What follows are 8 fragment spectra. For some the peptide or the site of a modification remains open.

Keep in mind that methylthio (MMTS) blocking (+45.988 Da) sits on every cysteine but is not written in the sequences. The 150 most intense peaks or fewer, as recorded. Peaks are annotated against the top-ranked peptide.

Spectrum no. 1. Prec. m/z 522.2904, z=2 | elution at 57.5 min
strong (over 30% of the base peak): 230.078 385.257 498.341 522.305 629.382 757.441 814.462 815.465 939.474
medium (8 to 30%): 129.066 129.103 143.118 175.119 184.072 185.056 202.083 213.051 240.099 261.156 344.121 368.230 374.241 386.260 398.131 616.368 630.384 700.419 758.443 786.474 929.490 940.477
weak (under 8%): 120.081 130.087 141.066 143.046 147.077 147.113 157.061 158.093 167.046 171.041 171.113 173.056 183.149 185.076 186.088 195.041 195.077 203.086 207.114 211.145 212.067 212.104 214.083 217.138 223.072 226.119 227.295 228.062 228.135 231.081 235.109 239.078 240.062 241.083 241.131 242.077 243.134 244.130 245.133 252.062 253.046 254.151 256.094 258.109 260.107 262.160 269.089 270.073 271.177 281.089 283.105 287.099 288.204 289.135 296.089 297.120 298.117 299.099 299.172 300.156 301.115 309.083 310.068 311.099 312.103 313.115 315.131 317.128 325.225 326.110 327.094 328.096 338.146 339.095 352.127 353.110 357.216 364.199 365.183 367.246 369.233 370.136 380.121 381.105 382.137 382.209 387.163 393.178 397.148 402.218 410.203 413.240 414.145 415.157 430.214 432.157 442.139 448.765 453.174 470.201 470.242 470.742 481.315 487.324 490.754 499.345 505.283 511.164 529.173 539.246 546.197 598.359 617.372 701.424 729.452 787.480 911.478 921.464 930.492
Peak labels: y1 at 147.113, y2 at 261.156, y3 at 374.241, y4 at 487.324, y5 at 616.368, y6 at 729.452, y7 at 786.474, b2 at 258.109, b3 at 315.131, y1-H2O at 129.103, y1-NH3 at 130.087, y2-NH3 at 244.130, y3-NH3 at 357.216, y5-H2O at 598.359, y8-H2O++ at 448.765, b2-H2O at 240.099, b2-NH3 at 241.083, b3-H2O at 297.120, b4-H2O at 410.203, b5-H2O at 539.246, y2 isotope at 262.160, y5 isotope at 617.372, y7 isotope at 787.480
Assignment: EQGIEILNK
P(correct): 90%
Modifications: none | Matched intensity: 10% | Residues the ladder does not order: E1-Q2

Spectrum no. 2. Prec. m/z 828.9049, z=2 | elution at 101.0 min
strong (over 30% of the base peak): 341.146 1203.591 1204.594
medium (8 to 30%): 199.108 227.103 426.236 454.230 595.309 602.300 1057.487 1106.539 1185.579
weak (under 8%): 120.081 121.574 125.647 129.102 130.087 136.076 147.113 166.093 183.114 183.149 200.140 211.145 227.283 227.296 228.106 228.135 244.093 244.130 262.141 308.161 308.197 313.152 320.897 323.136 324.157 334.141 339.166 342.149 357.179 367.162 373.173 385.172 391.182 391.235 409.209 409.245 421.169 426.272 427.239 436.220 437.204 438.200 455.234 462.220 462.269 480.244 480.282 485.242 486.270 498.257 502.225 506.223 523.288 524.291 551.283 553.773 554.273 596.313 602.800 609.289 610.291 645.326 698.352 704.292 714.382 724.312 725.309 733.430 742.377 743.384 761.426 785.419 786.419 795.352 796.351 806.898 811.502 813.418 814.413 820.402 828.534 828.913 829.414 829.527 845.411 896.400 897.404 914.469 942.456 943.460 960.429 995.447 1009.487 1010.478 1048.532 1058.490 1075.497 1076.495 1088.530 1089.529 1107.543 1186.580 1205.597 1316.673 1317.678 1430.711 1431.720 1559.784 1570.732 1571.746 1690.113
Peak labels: none made
Assignment: unidentified

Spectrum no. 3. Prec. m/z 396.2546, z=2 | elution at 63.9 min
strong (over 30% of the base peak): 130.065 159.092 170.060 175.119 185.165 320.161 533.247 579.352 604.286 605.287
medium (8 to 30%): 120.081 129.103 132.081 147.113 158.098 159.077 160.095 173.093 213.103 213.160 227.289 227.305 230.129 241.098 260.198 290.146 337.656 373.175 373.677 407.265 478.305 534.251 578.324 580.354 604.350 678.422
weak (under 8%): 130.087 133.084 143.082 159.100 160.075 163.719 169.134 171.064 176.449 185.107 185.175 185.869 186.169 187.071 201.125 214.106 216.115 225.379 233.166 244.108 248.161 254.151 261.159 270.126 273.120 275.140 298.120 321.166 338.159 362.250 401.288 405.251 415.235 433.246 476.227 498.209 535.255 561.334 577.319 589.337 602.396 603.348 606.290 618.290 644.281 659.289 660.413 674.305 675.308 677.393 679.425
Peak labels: y1 at 147.113, y2 at 260.198, y3 at 407.265, y4 at 478.305, y5 at 579.352, y6 at 678.422, b2 at 213.160, y1-H2O at 129.103, y1-NH3 at 130.087, y6-H2O at 660.413, a2 at 185.165, internal-TAF at 320.161, internal-TAFL at 433.246, Imm-F at 120.081, a2 isotope at 186.169, internal-TAF isotope at 321.166, y5 isotope at 580.354, y6 isotope at 679.425
Assignment: LVTAFLK
P(correct): 95%
Modifications: none | Matched intensity: 32% | Protein: Regulator of nonsense transcripts 1 homolog (UPF1, Q9FJR0) | Location: 796-802 | Residues the ladder does not order: none

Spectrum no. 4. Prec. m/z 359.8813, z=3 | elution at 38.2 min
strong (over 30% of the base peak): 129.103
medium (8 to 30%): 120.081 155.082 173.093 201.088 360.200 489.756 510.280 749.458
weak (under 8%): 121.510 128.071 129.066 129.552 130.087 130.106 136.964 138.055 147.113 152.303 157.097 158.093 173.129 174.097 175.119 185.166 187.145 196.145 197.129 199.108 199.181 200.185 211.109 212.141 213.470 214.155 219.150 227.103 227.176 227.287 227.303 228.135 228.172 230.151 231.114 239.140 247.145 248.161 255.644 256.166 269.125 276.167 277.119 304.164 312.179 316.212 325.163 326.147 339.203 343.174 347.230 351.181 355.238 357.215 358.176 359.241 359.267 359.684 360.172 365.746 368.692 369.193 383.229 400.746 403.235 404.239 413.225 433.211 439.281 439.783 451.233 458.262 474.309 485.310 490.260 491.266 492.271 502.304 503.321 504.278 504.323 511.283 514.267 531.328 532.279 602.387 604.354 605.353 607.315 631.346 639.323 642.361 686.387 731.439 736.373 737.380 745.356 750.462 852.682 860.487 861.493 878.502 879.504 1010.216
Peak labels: y1 at 147.113, b3 at 357.215, b4 at 485.310, b7 at 860.487, y1-H2O at 129.103, y1-NH3 at 130.087, b2-H2O at 211.109, b3-H2O at 339.203, Imm-F at 120.081, y1-H2O isotope at 130.106, b7 isotope at 861.493
Assignment: DIKKLDFAK
P(correct): 30%
Other possibilities: KKLTM[Oxidation]LEAK, probability 5%; anything else, probability 65%

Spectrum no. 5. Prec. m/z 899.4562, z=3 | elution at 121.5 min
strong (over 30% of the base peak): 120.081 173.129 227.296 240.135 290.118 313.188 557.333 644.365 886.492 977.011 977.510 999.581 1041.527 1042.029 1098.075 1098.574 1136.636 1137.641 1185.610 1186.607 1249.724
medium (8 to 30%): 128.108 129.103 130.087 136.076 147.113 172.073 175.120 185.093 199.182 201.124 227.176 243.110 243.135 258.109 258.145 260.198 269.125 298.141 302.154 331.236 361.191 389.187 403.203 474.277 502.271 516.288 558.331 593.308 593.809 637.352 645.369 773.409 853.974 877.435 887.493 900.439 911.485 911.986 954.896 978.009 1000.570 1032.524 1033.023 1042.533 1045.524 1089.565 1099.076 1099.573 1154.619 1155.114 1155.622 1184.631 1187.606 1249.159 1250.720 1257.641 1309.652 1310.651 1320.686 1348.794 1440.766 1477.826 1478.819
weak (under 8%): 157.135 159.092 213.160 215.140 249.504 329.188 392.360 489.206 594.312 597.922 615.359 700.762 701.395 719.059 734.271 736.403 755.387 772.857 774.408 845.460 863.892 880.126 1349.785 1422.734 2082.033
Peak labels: none made
Assignment: not identified

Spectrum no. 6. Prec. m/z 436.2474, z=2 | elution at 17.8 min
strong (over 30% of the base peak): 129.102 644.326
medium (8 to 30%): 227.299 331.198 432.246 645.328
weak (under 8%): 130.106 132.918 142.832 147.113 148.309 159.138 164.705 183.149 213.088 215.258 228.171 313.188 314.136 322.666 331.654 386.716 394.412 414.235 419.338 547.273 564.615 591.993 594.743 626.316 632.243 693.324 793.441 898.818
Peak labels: y1 at 147.113, y3 at 331.198, y4 at 432.246, y5 at 547.273, y6 at 644.326, y6++ at 322.666, y7++ at 386.716, b2 at 228.171, y1-H2O at 129.102, y3-H2O at 313.188, y4-H2O at 414.235, y6-H2O at 626.316, internal-PD at 213.088, internal-PDT at 314.136, y1-H2O isotope at 130.106, y6 isotope at 645.328
Assignment: VKPDTPSK
P(correct): 98%
Modifications: none | Matched intensity: 85% | Residues the ladder does not order: P6-S7

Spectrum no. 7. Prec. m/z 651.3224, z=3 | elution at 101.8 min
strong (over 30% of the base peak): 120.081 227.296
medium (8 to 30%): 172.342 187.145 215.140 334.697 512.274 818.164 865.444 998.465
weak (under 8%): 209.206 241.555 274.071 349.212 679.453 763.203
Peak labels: y3 at 349.212, y4 at 512.274, y8 at 998.465, b2 at 215.140, y7-H2O at 865.444, a2 at 187.145, Imm-F at 120.081
Assignment: TLFGVTSTFDEELYTTK
P(correct): 90%
Modifications: none | Matched intensity: 40% | Residues the ladder does not order: T1-L2, F3-F9, D10-L13, T15-K17

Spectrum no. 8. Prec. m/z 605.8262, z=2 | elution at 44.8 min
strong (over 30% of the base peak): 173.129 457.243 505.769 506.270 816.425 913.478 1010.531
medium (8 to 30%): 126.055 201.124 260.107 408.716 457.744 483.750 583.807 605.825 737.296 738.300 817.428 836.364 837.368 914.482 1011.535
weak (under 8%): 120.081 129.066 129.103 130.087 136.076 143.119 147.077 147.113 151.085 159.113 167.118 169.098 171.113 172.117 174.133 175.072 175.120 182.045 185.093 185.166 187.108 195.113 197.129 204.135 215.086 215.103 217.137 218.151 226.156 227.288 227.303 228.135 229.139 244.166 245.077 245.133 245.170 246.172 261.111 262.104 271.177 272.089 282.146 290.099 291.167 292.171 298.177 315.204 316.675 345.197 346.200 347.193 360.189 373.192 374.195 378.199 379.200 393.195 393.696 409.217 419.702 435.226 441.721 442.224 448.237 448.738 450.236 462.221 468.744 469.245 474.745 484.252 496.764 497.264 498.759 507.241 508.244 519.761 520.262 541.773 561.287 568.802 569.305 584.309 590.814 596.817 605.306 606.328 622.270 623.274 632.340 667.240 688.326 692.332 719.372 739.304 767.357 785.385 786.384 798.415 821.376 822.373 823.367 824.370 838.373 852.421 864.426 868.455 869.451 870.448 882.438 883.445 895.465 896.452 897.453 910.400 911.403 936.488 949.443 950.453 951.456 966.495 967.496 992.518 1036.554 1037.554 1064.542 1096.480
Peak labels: none made
Assignment: unassigned

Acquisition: Sample from Arabidopsis thaliana. Conditions of this sample: strain: Col-0; material: seedlings, 7-day-old; extract: streptavidin pull-down of biotinylated proteins, on-bead trypsin digest. The proteins had been digested by trypsin. Mass spectrometer: Orbitrap Exploris 480. Fragmentation method: HCD.